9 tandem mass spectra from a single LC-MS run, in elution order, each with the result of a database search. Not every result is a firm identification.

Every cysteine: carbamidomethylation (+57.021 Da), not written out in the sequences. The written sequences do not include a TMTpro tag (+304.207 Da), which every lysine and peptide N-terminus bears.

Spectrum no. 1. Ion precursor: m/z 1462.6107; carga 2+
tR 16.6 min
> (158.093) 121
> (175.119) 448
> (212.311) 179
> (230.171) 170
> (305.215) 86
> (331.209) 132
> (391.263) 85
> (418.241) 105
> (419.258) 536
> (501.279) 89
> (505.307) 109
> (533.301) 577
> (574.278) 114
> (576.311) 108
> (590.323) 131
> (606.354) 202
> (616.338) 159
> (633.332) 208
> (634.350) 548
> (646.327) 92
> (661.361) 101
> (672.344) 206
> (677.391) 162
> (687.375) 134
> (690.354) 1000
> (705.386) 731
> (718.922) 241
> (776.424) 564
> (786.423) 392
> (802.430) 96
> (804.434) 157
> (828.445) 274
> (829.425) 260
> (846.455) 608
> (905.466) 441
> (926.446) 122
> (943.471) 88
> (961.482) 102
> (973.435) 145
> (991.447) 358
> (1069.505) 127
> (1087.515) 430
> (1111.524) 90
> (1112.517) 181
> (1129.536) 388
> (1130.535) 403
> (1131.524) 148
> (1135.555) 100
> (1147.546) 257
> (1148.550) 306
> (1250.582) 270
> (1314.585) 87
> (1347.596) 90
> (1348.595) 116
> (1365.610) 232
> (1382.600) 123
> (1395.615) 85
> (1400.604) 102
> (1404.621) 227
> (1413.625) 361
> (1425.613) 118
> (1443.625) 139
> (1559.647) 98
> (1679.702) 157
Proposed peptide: NNTAADTEDEES(ph)DGEDRGGGTSGVR isolated at M+1 (strong, 95%)
PTMs: phosphorylation on S12
Chemical formula: C103[13C]7H177N34[15N]2O55P
Calculated monoisotopic mass: 2922.2073 Da
Protein match: Isoform 2 of Nipped-B-like protein (Nipbl, Q6KCD5-2)
Protein positions: 2655-2679
Organism: Mus musculus
Residues whose order the peaks leave open: D6-E10, E11-D13, G14-E15, G20-T21, G23-V24
Annotation: {"690.354": "y8", "705.386": "b4", "846.455": "y9", "533.301": "b2", "776.424": "b5", "634.350": "b3", "419.258": "b1", "175.119": "y1", "1130.535": "y12-H2O 13C", "1129.536": "y12-H2O", "1148.550": "y12 13C", "828.445": "y9-H2O", "829.425": "y9-NH3", "1147.546": "y12", "1365.610": "b10", "633.332": "y7", "672.344": "y8-H2O", "606.354": "a3", "677.391": "a4", "616.338": "b3-H2O", "687.375": "b4-H2O", "331.209": "y3", "158.093": "y1-NH3", "1348.595": "b10-NH3", "574.278": "y12++", "505.307": "a2", "576.311": "y6", "418.241": "y4", "961.482": "y10", "1347.596": "b10-H2O", "501.279": "y5-H2O", "943.471": "y10-H2O", "305.215": "cleaved tag", "391.263": "a1"}

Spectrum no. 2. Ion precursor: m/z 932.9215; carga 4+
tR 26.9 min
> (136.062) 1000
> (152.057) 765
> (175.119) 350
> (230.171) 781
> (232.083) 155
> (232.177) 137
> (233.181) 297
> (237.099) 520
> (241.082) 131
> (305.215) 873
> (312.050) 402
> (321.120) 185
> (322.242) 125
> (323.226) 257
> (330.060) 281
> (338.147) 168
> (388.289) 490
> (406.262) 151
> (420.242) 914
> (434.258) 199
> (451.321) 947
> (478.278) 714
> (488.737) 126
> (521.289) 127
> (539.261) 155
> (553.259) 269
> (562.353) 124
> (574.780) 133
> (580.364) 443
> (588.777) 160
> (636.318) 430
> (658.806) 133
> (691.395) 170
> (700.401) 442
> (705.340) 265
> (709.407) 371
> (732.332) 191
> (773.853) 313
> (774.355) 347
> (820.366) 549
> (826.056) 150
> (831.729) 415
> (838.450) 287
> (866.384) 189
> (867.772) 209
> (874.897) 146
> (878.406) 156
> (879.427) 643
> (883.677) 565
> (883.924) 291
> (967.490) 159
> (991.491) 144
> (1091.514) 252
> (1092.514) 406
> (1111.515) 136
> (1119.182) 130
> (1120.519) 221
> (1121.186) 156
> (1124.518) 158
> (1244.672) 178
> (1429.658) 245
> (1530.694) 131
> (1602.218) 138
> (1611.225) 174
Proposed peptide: DTDS(ph)DREAGTET(ph)GGENNDKEEEEK isolated at M+1 (moderate, 75%); else DTDS(ph)DREAGT(ph)ETGGENNDKEEEEK isolated at M+1 (very weak, 10%)
The site of the modification is ambiguous.
Protein match: Histone-lysine N-methyltransferase EZH2 (Ezh2, Q61188)
Protein positions: 377-400
Organism: Mus musculus
Annotation (top candidate): {"451.321": "y1", "420.242": "b1", "305.215": "cleaved tag", "820.366": "b5-H3PO4", "580.364": "y2", "700.401": "y6++", "636.318": "b3", "709.407": "y3", "838.450": "y4", "553.259": "b7-H3PO4++", "705.340": "b4-H3PO4", "732.332": "b11-H3PO4++", "691.395": "y3-H2O", "588.777": "b8-H3PO4++", "967.490": "y5", "521.289": "b2", "488.737": "b6-H3PO4++", "562.353": "y2-H2O"}

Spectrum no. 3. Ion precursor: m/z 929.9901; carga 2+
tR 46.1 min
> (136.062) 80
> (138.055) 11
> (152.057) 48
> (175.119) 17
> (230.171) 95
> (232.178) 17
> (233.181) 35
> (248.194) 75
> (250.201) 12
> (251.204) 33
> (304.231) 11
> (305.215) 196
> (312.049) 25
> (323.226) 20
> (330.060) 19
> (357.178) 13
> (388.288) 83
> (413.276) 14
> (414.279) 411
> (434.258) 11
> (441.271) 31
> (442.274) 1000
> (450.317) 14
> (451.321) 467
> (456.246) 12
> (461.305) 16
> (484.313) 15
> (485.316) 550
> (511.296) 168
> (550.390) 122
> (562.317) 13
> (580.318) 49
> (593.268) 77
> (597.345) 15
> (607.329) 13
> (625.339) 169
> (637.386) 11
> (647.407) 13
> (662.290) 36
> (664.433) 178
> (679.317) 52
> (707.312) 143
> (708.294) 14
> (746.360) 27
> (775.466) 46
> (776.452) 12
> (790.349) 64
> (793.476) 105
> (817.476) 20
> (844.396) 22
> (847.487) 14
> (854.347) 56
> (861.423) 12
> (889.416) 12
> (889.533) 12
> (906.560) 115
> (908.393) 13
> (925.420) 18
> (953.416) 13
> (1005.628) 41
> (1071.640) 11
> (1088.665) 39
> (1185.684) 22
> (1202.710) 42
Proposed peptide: EFGFS(ph)LENVK isolated at M+1 (weak, 40%); else EFGFS(ph)ELNVK isolated at M+1 (very weak, 30%); else other (very weak, 30%)
Two adjacent residues could be the other way round.
Annotation (top candidate): {"451.321": "y1", "305.215": "cleaved tag", "664.433": "y3", "550.390": "y2", "906.560": "y5", "793.476": "y4", "775.466": "y4-H2O", "357.178": "int LEN", "647.407": "y3-NH3", "776.452": "y4-NH3", "456.246": "int LENV", "889.533": "y5-NH3", "434.258": "b1"}

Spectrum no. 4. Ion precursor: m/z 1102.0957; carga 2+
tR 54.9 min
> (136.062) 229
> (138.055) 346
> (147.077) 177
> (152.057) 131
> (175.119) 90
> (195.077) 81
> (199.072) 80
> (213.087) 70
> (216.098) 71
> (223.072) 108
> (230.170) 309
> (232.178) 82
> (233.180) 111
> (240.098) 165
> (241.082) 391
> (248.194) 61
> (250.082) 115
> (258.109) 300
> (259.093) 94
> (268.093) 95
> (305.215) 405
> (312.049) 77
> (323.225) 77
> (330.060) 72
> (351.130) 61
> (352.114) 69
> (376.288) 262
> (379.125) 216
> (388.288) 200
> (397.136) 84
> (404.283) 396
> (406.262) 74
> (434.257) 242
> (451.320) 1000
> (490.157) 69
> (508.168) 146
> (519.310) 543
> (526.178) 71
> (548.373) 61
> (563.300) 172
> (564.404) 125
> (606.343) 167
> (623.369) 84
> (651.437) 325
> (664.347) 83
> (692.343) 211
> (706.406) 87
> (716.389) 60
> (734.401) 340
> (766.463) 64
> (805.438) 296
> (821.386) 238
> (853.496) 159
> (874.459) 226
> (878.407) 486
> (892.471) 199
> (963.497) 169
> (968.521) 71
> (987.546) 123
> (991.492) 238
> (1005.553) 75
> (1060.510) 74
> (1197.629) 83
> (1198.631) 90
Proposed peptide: VDSQASITQDSDSIK isolated at M+1 (very strong, 99%)
PTMs: only the fixed ones
Chemical formula: C80[13C]14H158N20[15N]4O35
Calculated monoisotopic mass: 2201.1673 Da
Protein match: Nipped-B-like protein (Nipbl, Q6KCD5)
Protein positions: 551-565
Organism: Mus musculus
Residues whose order the peaks leave open: T8-Q9
Annotation: {"451.320": "y1", "519.310": "b2", "305.215": "cleaved tag", "404.283": "b1", "734.401": "b4", "651.437": "y3", "805.438": "b5", "376.288": "a1", "874.459": "b6-H2O", "892.471": "b6", "606.343": "b3", "853.496": "y5", "564.404": "y2", "987.546": "b7-H2O", "1198.631": "y8 13C", "706.406": "a4", "1197.629": "y8", "1005.553": "b7", "968.521": "y6", "766.463": "y4", "716.389": "b4-H2O"}

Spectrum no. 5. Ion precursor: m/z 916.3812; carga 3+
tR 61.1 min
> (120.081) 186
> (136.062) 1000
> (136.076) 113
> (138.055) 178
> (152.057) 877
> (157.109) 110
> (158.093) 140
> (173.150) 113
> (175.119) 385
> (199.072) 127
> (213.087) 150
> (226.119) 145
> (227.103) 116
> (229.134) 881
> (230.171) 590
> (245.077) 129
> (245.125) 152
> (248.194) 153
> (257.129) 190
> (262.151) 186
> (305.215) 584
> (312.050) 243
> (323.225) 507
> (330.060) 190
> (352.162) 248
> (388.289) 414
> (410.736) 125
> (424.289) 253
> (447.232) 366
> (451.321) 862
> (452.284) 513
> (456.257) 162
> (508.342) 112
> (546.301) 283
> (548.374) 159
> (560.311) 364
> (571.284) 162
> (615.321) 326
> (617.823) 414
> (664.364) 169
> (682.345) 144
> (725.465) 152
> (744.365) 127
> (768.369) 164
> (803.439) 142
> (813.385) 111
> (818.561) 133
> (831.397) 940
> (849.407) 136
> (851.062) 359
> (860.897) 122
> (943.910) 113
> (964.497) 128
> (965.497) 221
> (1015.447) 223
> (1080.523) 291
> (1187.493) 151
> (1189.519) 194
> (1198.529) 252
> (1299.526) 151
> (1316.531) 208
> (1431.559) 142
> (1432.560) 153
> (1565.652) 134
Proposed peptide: FPDRLADDEGDS(ph)DSES(ph)VGQSR isolated at M+1 (strong, 90%)
PTMs: phosphorylation on S12 and phosphorylation on S16
Chemical formula: C99[13C]7H167N29[15N]2O50P2
Calculated monoisotopic mass: 2745.1129 Da
Protein match: Tyrosine-protein kinase BAZ1B (Baz1b, Q9Z277)
Protein positions: 1453-1473
Organism: Mus musculus
Residues whose order the peaks leave open: P2-D3, L5-D7, G10-D11, S12-S16, G18-Q19
Annotation: {"831.397": "y8-H3PO4", "305.215": "cleaved tag", "452.284": "b1", "617.823": "b8++", "175.119": "y1", "447.232": "y4", "560.311": "b7++", "615.321": "y6-H3PO4", "546.301": "y5", "424.289": "a1", "262.151": "y2", "120.081": "immonium F", "664.364": "b3", "768.369": "b11++", "456.257": "int DRLA", "245.125": "y2-NH3", "682.345": "b9++", "803.439": "b4-NH3", "158.093": "y1-NH3", "744.365": "y7-H3PO4", "410.736": "b4++", "157.109": "y1-H2O"}

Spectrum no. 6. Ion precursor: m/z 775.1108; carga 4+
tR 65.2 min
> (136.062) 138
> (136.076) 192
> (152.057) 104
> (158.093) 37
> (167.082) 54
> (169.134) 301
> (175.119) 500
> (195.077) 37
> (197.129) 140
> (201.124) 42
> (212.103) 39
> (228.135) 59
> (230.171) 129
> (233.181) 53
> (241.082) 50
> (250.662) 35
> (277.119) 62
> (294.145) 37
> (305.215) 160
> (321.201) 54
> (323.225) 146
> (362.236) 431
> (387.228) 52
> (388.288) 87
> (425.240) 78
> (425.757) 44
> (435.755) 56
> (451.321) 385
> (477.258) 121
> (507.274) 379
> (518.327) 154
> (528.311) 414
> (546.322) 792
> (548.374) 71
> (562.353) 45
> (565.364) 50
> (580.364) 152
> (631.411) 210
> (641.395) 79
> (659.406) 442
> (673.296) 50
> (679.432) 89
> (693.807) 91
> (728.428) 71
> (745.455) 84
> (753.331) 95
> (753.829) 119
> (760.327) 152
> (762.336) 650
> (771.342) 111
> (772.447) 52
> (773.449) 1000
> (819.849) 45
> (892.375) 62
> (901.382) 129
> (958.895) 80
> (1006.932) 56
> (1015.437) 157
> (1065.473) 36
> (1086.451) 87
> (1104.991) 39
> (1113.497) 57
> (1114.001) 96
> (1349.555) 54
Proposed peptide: GPSLNPVLDYDHGSRS(ph)QESGYYDR isolated at M+1 (moderate, 70%); else GPSLNPVLDYDHGS(ph)RSQESGYYDR isolated at M+1 (very weak, 20%)
The site of the modification is ambiguous.
Annotation (top candidate): {"773.449": "b5", "546.322": "b3", "762.336": "y13-H3PO4++", "175.119": "y1", "659.406": "b4", "362.236": "b1", "528.311": "b3-H2O", "169.134": "int PV-CO", "631.411": "a4", "136.076": "immonium Y", "305.215": "cleaved tag", "1015.437": "y17-H3PO4++", "518.327": "a3", "760.327": "y6", "197.129": "int PV", "901.382": "y15-H3PO4++", "1114.001": "y19-H3PO4++ 13C", "693.807": "y12-H3PO4++", "1086.451": "y9-H3PO4", "745.455": "a5", "958.895": "y16-H3PO4++", "641.395": "b4-H2O", "425.240": "int PVLD", "228.135": "int LN", "1113.497": "y19-H3PO4++", "673.296": "y5", "819.849": "y14-H3PO4++", "201.124": "int SL", "212.103": "int NP", "158.093": "y1-NH3"}

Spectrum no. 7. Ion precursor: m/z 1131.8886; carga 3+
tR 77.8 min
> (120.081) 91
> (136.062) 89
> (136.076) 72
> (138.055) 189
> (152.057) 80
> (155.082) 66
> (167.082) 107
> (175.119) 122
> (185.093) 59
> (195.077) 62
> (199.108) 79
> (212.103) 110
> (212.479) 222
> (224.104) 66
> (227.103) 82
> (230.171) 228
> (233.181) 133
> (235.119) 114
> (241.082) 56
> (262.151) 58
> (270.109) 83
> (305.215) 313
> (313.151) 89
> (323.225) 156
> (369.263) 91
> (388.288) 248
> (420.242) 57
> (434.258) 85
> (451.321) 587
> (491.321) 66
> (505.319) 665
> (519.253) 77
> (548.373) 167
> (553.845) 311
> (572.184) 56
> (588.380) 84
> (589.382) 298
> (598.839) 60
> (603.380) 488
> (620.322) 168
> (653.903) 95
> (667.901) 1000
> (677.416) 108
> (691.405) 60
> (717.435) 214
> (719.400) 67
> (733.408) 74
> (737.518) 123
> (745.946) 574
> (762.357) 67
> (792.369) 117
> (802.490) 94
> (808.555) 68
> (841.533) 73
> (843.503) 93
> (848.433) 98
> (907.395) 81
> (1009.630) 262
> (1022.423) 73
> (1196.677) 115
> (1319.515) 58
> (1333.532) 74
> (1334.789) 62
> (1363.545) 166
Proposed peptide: KASNPVEVGIQVTPEDDDCLS(ph)TSSR isolated at M+1 (weak, 40%); else KASNPVEVGIQVTPEDDDCLSTS(ph)SR isolated at M+1 (very weak, 30%); else KASNPVEVGIQVTPEDDDCLST(ph)SSR isolated at M+1 (very weak, 15%); else KASNPVEVGIQ(deam)VTPEDDDCLS(ph)TSSR (very weak, 10%)
Protein match: BCL11 transcription factor A (Bcl11a, Q9QYE3)
Protein positions: 94-118
Organism: Mus musculus
Annotation (top candidate): {"667.901": "b7++", "505.319": "b4++", "745.946": "b9++", "603.380": "b6++", "305.215": "cleaved tag", "553.845": "b5++", "1009.630": "b4", "717.435": "b8++", "1363.545": "y12-H3PO4", "737.518": "b1", "175.119": "y1", "792.369": "y7-H3PO4", "212.103": "int NP", "802.490": "b10++", "369.263": "b1++", "227.103": "int PE", "907.395": "y8-H3PO4", "199.108": "int TP", "519.253": "y5-H3PO4", "1022.423": "y9-H3PO4", "808.555": "b2", "1334.789": "b7", "262.151": "y2", "572.184": "int PEDDD"}

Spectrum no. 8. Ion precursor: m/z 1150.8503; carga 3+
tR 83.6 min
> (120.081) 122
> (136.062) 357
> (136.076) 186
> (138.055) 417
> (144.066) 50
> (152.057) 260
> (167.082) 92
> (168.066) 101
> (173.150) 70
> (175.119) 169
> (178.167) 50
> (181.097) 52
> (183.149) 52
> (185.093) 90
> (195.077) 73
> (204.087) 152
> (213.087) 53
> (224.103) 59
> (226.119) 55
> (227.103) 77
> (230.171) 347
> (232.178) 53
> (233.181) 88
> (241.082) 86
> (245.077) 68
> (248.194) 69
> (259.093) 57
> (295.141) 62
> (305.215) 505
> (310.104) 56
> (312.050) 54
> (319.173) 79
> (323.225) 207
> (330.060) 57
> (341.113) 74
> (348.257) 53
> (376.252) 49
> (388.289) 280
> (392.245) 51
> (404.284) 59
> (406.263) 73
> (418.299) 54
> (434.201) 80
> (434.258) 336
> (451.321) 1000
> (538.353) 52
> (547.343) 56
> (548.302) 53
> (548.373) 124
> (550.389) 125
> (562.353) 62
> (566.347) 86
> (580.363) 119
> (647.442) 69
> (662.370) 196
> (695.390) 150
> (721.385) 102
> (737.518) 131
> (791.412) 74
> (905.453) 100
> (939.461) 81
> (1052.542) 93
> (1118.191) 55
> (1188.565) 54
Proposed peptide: ELDENVEY(ph)EERESEFDIEDEDK isolated at M+1 (moderate, 65%); else ELDENVEYEERES(ph)EFDIEDEDK isolated at M+1 (very weak, 20%)
The site of the modification is ambiguous.
Protein match: Retinoblastoma-binding protein 5 (Rbbp5, Q8BX09)
Protein positions: 338-359
Organism: Mus musculus
Annotation (top candidate): {"451.321": "y1", "305.215": "cleaved tag", "434.258": "b1", "662.370": "b3", "136.076": "immonium Y", "695.390": "y3", "120.081": "immonium F", "905.453": "b5", "1052.542": "y6", "566.347": "y2", "939.461": "y5", "791.412": "b4", "406.263": "a1", "547.343": "b2"}

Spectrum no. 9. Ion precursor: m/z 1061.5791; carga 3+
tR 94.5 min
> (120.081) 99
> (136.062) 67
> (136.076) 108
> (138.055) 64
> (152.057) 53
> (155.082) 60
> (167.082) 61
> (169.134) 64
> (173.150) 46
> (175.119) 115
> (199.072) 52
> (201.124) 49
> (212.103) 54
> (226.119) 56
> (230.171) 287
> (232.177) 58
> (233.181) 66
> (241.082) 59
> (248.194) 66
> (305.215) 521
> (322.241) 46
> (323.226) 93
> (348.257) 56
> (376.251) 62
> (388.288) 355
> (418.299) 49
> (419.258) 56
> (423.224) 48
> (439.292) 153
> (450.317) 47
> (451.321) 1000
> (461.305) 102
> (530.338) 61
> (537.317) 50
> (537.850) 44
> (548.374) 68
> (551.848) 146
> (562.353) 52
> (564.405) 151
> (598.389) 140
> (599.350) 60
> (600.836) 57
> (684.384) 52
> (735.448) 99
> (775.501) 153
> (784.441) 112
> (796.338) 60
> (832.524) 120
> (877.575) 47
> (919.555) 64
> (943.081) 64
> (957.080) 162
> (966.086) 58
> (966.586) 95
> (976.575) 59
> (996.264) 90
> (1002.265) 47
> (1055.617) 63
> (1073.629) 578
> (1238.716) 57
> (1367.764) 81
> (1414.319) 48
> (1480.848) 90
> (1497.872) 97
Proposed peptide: S(ph)RQGS(ph)LVLEELKPGSGPNLK isolated at M+1 (strong, 85%); else other (very weak, 15%)
PTMs: phosphorylation on S1 and phosphorylation on S5
Chemical formula: C115[13C]21H234N30[15N]6O45P2
Calculated monoisotopic mass: 3180.7131 Da
Protein match: Leukosialin (Spn, P15702)
Protein positions: 343-362
Organism: Mus musculus
Residues whose order the peaks leave open: S1-K12, P17-N18
Annotation: {"451.321": "y1", "1073.629": "y8", "305.215": "cleaved tag", "775.501": "y4", "564.405": "y2", "832.524": "y5", "919.555": "y6", "1055.617": "y8-H2O", "530.338": "b2-H3PO4", "976.575": "y7", "537.317": "y8++"}

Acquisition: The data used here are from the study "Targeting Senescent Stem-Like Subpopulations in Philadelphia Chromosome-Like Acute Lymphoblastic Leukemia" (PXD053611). The sample derives from Mus musculus. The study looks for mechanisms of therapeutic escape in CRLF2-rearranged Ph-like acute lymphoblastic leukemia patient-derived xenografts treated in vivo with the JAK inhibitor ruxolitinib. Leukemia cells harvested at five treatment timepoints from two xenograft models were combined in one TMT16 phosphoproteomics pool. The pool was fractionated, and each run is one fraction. Sample conditions: run type: fraction series; material: leukemia cells from xenograft; health: CRLF2-rearranged Ph-like B-cell acute lymphoblastic leukemia; treatment: ruxolitinib in vivo; extract: TiO2 phosphopeptide enrichment; mixed channels: ruxolitinib 0, 3, 7, 28, 56 days in two xenograft models; fraction: 3. Cleaved with trypsin. Which instrument and fragmentation? Q Exactive HF and HCD.